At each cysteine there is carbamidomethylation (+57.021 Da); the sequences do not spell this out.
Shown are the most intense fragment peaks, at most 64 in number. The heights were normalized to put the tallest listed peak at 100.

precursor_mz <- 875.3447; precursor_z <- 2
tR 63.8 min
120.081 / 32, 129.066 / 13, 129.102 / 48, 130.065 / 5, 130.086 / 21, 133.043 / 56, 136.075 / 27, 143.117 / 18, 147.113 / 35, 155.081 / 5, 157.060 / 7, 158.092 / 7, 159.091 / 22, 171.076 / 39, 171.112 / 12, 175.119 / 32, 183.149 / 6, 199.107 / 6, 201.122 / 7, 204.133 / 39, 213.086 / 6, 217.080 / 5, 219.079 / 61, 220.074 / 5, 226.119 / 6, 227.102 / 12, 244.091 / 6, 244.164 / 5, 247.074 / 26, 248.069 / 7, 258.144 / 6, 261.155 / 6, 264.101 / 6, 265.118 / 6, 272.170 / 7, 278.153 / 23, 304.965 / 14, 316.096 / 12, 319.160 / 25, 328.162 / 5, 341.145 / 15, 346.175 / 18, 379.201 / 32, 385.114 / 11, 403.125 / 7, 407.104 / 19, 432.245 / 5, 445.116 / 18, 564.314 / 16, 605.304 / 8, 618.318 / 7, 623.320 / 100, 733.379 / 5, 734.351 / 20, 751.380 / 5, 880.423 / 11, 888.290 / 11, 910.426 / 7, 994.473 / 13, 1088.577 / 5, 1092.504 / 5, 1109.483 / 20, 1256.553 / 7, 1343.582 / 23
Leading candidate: DMCSFDNEQPFTMK
ID confidence: 0.99
Modifications: only the fixed ones | Calculated monoisotopic mass: 1748.6844 Da | Share of listed intensity explained: 57% | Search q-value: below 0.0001 | Taxon: Mus musculus | Order taken from the database: D1-M2, P10-F11
Identified fragments:
120.081 / 32 immonium F, 129.066 / 13 ?, 129.102 / 48 y1-H2O, 130.065 / 5 ?, 130.086 / 21 y1-NH3, 133.043 / 56 immonium C(cam), 136.075 / 27 ?, 143.117 / 18 ?, 147.113 / 35 y1, 155.081 / 5 ?, 157.060 / 7 ?, 158.092 / 7 ?, 159.091 / 22 ?, 171.076 / 39 ?, 171.112 / 12 ?, 175.119 / 32 ?, 183.149 / 6 ?, 199.107 / 6 ?, 201.122 / 7 ?, 204.133 / 39 ?, 213.086 / 6 ?, 217.080 / 5 ?, 219.079 / 61 a2, 220.074 / 5 int(CS-CO), 226.119 / 6 int(QP), 227.102 / 12 ?, 244.091 / 6 int(NE), 244.164 / 5 ?, 247.074 / 26 b2, 248.069 / 7 int(CS), 258.144 / 6 ?, 261.155 / 6 ?, 264.101 / 6 ?, 265.118 / 6 ?, 272.170 / 7 ?, 278.153 / 23 y2, 304.965 / 14 ?, 316.096 / 12 ?, 319.160 / 25 ?, 328.162 / 5 int(PFT-H2O), 341.145 / 15 ?, 346.175 / 18 int(PFT), 379.201 / 32 y3, 385.114 / 11 ?, 403.125 / 7 ?, 407.104 / 19 b3, 432.245 / 5 ?, 445.116 / 18 ?, 564.314 / 16 ?, 605.304 / 8 y5-H2O, 618.318 / 7 ?, 623.320 / 100 y5, 733.379 / 5 ?, 734.351 / 20 y6-NH3, 751.380 / 5 y6, 880.423 / 11 y7, 888.290 / 11 ?, 910.426 / 7 ?, 994.473 / 13 y8, 1088.577 / 5 ?, 1092.504 / 5 ?, 1109.483 / 20 y9, 1256.553 / 7 y10, 1343.582 / 23 y11

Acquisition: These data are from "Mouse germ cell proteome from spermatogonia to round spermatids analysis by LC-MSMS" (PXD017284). Sample organism: Mus musculus. Digested with trypsin. Instrument: Q Exactive HF; fragmentation: HCD.